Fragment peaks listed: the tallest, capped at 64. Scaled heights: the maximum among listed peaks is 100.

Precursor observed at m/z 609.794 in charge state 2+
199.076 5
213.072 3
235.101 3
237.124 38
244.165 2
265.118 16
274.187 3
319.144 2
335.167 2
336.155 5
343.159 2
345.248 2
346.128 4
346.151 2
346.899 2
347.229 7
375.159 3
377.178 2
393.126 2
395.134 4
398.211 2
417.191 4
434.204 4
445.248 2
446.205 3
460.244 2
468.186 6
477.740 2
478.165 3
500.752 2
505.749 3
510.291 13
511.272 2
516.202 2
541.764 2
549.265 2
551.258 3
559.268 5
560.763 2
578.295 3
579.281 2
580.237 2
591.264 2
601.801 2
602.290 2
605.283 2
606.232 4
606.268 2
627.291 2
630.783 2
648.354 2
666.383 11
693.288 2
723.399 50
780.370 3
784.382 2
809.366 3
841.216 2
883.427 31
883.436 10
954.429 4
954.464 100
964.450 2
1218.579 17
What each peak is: {"a2": 237.124, "b2": 265.118, "b3": 336.155, "y3": 347.229, "y9^2": 477.740, "y4": 510.291, "y10^2": 559.268, "y6": 666.383, "y7": 723.399, "y8": 883.436, "y9": 954.464, "p": 1218.579}
Best match: TYAC(+57.02)GGVYSLK
Estimated probability: 0.99
Modified residues: carbamidomethylation on C4
Explained intensity: 63%
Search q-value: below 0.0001
Source protein: Glycoside hydrolase family 16 (Amuc_2108, B2UPN9)
Protein positions: 107-117
Precursor neutral mass: 1217.573 Da
Residues whose order the peaks leave open: G6-V7, S9-K11

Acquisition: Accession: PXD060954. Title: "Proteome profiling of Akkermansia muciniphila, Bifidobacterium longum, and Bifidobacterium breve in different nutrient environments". Material from Akkermansia muciniphila ATCC BAA-835 was analysed. Conditions of this sample: strain: ATCC BAA-835; treatment: monoculture; medium: BHI base medium; material: cell pellet; time: 24 h. enzyme=trypsin. The data come from timsTOF Pro.